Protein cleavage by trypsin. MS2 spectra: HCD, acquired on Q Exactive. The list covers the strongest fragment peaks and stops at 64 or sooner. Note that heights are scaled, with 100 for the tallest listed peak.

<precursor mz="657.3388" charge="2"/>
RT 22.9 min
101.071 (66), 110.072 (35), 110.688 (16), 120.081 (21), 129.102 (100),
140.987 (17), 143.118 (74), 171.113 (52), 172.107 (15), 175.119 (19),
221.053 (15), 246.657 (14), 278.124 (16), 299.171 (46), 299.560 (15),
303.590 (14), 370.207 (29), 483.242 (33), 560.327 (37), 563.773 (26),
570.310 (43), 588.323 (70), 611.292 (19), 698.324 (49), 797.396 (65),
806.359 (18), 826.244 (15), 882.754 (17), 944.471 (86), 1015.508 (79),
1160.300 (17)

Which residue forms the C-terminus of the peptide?
Residue: arginine (R).

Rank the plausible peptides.
AVQAFVSQHGNR (prob. 0.99)

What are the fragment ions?
101.071 immonium Q
110.072 immonium H
120.081 immonium F
143.118 a2
171.113 b2
175.119 y1
299.171 b3
370.207 b4
483.242 y4
563.773 y10-NH3++
611.292 y5
698.324 y6
797.396 y7
944.471 y8
1015.508 y9

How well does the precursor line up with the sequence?
Calculated m/z 657.3391 implies an error of -0.4 ppm.

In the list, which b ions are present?
b2, b3 and b4.